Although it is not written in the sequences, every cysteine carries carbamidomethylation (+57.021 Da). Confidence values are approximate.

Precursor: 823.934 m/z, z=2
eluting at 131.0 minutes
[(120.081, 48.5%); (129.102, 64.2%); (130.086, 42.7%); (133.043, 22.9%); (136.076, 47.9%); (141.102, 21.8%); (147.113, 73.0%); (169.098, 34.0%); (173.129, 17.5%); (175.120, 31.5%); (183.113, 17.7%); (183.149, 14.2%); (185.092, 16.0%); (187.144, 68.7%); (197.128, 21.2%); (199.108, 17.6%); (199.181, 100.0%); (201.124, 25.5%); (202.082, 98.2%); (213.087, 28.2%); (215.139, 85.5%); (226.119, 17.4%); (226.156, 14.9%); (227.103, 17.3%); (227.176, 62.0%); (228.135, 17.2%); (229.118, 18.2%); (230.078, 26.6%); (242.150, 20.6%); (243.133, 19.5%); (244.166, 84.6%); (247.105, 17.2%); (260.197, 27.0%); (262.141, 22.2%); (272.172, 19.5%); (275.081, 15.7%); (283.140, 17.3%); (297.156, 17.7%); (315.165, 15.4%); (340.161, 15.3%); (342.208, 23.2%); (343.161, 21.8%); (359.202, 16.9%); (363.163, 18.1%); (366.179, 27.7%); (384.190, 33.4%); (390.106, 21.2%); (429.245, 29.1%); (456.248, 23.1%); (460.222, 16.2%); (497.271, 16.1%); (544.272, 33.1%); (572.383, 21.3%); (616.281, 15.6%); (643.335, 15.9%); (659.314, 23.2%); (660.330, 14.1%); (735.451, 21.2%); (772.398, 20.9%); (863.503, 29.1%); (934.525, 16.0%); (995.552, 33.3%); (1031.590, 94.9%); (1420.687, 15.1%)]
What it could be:
  LLDNCPAGAYAQLLK (0.99)
PTMs: only the fixed ones
Molecular formula: C73H119N19O22S
Calculated mass: 1645.8498 Da
Matched intensity: 39%
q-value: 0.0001
Protein match: Uncharacterized protein F23B12.7 (F23B12.7, Q19753)
Protein positions: 471-485
Precursor neutral mass: 1645.853 Da
Peak annotations: y1-H2O 129.102; y1-NH3 130.086; imm(C(cam)) 133.043; imm(Y) 136.076; y1 147.113; a2 199.181; internal PAG 226.119; b2 227.176; y2 260.197; internal PAGA 297.156; b3 342.208; internal LDN 343.161; b4 456.248; internal PAGAY 460.222; y5 572.383; b5 616.281; y6 735.451; y8 863.503; y9 934.525; y10 1031.590; y13 1420.687

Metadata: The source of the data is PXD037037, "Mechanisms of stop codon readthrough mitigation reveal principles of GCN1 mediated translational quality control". Species listed for the study: Caenorhabditis elegans and Homo sapiens. Protein digestion was performed with trypsin. Which instrument and fragmentation? Q Exactive HF and HCD.